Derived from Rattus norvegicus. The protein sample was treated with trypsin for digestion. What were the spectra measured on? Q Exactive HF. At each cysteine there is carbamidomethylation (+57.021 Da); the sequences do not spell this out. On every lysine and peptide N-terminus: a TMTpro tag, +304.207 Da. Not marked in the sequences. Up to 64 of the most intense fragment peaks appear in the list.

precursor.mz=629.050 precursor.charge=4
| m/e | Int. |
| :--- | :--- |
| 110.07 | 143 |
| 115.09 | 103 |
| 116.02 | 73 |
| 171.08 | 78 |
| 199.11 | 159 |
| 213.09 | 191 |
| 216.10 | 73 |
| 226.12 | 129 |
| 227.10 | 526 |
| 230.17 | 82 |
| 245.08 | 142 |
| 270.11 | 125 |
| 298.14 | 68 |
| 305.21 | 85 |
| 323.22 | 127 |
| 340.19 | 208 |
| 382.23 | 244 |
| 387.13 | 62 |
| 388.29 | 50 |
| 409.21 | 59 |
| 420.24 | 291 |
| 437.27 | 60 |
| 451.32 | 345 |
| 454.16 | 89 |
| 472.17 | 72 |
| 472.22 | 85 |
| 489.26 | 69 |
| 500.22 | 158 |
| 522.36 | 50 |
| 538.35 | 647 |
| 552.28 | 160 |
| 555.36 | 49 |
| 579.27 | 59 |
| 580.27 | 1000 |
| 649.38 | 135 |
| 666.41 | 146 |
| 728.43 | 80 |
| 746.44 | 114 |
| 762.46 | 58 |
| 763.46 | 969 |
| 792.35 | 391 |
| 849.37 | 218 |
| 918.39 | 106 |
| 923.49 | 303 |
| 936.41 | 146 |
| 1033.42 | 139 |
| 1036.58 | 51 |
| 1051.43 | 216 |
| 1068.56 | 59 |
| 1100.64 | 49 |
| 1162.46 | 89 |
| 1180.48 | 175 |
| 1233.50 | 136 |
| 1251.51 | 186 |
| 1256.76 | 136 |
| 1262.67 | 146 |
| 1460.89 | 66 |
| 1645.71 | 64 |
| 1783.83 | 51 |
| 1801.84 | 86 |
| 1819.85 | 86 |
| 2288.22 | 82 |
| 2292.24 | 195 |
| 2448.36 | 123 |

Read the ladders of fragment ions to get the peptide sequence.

The 4+ precursor at m/z 629.050 corresponds to a neutral mass of 2512.171 Da.

For the y series, read from the C-terminus and start from water plus a proton (19.018):
y1 451.32: +432.30 = K(+304.21)
y2 538.35: +87.03 = S
y3 666.41: +128.06 = Q
y4 763.46: +97.05 = P
y5 923.49: +160.03 = C(+57.02)
y6 1036.58: +113.09 = L/I
y8 1262.67: +226.09 = perhaps E + P (order unknown)
Between the last y ion and the whole peptide (MH+): 1250.51 = a gap, left open

From a start of one proton (1.007), the b ions read from the N-terminal end:
b1 420.24: +419.23 = D with the terminal +304.21
b2 580.27: +160.03 = C(+57.02)
b4 792.35: +212.08 = perhaps D + P (order unknown)
b5 849.37: +57.02 = G
b6 936.41: +87.04 = S
b7 1051.43: +115.02 = D
b8 1180.48: +129.05 = E
b9 1251.51: +71.03 = A

Sequence with mass gaps: DC[212.08 Da]GSDEA[226.09 Da]LCPQSK. L = Leu or Ile.

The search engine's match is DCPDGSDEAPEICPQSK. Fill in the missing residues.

212.08 = PD (calculated 212.080)
226.09 = PE (calculated 226.095)
Whole peptide: calculated 2512.171 Da, measured 2512.171.

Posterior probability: 99%
Ions assigned: {"199.11": "PE-CO internal", "213.09": "PD internal", "216.10": "QS internal", "226.12": "PQ internal", "227.10": "PE internal", "245.08": "DE internal", "270.11": "PDG internal", "298.14": "EAP internal", "305.21": "intact tag", "340.19": "PEI internal", "382.23": "y(4)^2", "420.24": "b(1)", "451.32": "y(1)", "472.17": "PDGSD internal", "500.22": "PEIC internal", "538.35": "y(2)", "552.28": "a(2)", "580.27": "b(2)", "649.38": "y(3)-NH3", "666.41": "y(3)", "746.44": "y(4)-NH3", "763.46": "y(4)", "792.35": "b(4)", "849.37": "b(5)", "918.39": "b(6)-H2O", "923.49": "y(5)", "936.41": "b(6)", "1033.42": "b(7)-H2O", "1036.58": "y(6)", "1051.43": "b(7)", "1162.46": "b(8)-H2O", "1180.48": "b(8)", "1233.50": "b(9)-H2O", "1251.51": "b(9)", "1262.67": "y(8)", "1819.85": "y(14)-NH3"}